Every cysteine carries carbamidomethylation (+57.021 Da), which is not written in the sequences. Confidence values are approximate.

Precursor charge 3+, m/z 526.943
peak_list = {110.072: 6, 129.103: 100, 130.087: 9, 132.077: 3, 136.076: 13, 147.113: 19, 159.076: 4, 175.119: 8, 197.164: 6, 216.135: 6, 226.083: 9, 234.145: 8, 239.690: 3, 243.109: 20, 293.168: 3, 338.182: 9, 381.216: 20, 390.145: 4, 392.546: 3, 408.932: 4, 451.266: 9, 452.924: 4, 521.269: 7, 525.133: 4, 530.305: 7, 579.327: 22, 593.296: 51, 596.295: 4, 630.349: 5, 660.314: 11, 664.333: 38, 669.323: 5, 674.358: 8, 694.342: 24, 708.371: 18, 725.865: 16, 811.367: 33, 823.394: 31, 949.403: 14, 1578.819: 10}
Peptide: KLEQEKDEQLYR (prob. 0.99)
Modified residues: none
Theoretical neutral mass: 1577.8049 Da
Matched intensity: 32%
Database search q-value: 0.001
Order not fixed by the main ion series: E3-K6
Assignments: 136.076 Imm-Y, 175.119 y1, 338.182 y2, 451.266 y3, 521.269 p-17^3+, 579.327 y4, 660.314 y10-18^2+, 669.323 y10^2+, 694.342 b11-17^2+, 708.371 y5, 725.865 y11^2+, 823.394 y6, 1578.819 p
Likely also present: NQM(ox)APDFSK (2+, m/z 527.24): 147.113 y1, 234.145 y2, 243.109 b2, 381.216 y3, 390.145 b3, 593.296 y5, 664.333 y6, 811.367 y7

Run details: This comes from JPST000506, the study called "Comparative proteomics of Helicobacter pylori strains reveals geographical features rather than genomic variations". Sample conditions: organism: Helicobacter pylori. The proteins had been digested by trypsin.